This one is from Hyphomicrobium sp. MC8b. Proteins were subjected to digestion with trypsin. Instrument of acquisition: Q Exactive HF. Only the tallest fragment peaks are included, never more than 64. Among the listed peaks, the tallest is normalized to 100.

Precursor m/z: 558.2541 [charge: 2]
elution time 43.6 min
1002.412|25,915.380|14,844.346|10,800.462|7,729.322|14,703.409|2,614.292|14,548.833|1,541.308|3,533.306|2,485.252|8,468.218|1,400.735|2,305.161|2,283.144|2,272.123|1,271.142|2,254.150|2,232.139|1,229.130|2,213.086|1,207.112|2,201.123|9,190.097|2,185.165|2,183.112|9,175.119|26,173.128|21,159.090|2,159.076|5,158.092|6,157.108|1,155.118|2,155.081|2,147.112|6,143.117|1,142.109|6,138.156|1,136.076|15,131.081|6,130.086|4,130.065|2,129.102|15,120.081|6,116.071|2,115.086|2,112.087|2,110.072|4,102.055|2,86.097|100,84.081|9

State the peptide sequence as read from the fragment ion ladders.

The neutral mass is 1114.494 Da for the 2+ precursor at m/z 558.2541.

y series read C-terminus first; origin at water plus a proton (19.018):
y1 175.119: +156.101 = R
y3 485.252: +310.133 = a gap consistent with F + Y
y4 614.292: +129.040 = E
y5 729.322: +115.030 = D
y6 844.346: +115.024 = D
y7 915.380: +71.034 = A
y8 1002.412: +87.032 = S
Mass difference, last y ion to MH+: 113.09 = L/I

Together the steps give LSADDE{310.133}R, with each open stretch written as its mass. Any L could be I.

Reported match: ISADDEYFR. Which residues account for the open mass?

YF accounts for the 310.133 gap (calc. 310.132).
Calculated mass 1114.493 Da; observed 1114.494 Da.

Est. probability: 99%
Annotated peaks: {"86.097": "Imm-L/I", "102.055": "Imm-E", "112.087": "Imm-R-NH3", "120.081": "Imm-F", "131.081": "internal SA-CO", "136.076": "Imm-Y", "157.108": "y1-H2O", "158.092": "y1-NH3", "159.076": "internal SA", "173.128": "a2", "175.119": "y1", "183.112": "b2-H2O", "201.123": "b2", "254.150": "b3-H2O", "305.161": "y2-NH3", "468.218": "y3-NH3", "485.252": "y3", "614.292": "y4", "729.322": "y5", "844.346": "y6", "915.380": "y7", "1002.412": "y8"}